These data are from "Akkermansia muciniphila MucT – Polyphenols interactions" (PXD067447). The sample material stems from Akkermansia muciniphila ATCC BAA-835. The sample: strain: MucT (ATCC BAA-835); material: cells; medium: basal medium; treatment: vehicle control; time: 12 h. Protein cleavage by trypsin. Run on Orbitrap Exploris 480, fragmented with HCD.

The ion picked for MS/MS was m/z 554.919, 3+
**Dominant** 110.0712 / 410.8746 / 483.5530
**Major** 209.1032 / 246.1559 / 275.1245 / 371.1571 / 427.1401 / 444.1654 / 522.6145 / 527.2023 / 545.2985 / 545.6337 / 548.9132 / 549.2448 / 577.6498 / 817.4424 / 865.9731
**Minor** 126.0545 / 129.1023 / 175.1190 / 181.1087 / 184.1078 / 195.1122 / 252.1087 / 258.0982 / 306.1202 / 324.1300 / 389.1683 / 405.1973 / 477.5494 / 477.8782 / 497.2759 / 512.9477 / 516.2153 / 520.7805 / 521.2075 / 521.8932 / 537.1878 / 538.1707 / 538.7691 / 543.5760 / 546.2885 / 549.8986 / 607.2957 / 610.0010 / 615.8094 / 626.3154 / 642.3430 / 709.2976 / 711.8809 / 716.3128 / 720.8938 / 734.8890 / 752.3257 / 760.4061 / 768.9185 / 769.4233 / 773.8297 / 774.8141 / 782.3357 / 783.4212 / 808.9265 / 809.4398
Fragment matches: y11^3+ at 483.5530; imm. H at 110.0712; precursor-NH3^3+ at 549.2448; precursor-H2O^3+ at 548.9132; y2 at 246.1559; y12-NH3^2+ at 773.8297; y1 at 175.1190; b11^2+ at 709.2976; y12^3+ at 521.8932; y11-NH3^2+ at 716.3128; y9-NH3^2+ at 607.2957; y12^2+ at 782.3357; y9^2+ at 615.8094; y8-NH3^2+ at 538.7691
Peptide call: VDCDHYRERNEAR - 0.90
Modifications: none
Elemental formula: C66H103N25O24S
Calculated monoisotopic mass: 1661.7329 Da
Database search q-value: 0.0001
Observed mass: 1661.735 Da